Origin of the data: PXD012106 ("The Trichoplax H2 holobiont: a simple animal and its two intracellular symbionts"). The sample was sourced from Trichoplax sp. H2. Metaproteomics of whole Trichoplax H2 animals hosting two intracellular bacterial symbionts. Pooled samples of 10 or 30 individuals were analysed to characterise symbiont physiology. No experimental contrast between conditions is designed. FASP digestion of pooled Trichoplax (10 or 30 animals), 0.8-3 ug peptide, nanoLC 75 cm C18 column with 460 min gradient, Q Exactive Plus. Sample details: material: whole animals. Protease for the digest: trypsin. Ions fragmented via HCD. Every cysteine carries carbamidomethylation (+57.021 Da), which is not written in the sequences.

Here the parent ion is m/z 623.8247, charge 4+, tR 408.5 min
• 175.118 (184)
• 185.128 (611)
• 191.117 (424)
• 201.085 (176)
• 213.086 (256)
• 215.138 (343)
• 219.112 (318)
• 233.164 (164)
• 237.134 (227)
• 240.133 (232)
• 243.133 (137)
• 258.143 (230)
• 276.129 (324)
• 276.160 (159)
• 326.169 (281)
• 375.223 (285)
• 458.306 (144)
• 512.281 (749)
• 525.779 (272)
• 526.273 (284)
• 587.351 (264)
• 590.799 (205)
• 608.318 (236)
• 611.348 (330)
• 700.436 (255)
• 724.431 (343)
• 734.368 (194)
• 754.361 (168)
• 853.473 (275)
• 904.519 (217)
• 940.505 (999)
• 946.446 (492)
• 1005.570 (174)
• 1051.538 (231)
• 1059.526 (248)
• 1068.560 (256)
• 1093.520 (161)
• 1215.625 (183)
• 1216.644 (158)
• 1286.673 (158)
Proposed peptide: IAEEKYPDIFAFQSELVHVEK
Confidence: confident, 99%
Error: +2.5 ppm
Intensity explained: 75%
Bonds covered: 13 of 20
Precursor neutral mass: 2491.270 Da
Annotation: y3 = 375.223; y4 = 512.281; y5 = 611.348; y6 = 724.431; y7 = 853.473; y8 = 940.505; y9 = 1068.560; y10 = 1215.625; y10^2 = 608.318; y11 = 1286.673; b2 = 185.128; b6 = 734.368; b8 = 946.446; b9 = 1059.526; y2-H2O = 258.143; y9-NH3 = 1051.538; y9-H2O^2 = 525.779; y9-NH3^2 = 526.273; int(FA-CO) = 191.117; int(AE) = 201.085; int(PD) = 213.086; int(EL-CO) = 215.138; int(FA) = 219.112; int(VH) = 237.134; int(EL) = 243.133; int(PDI) = 326.169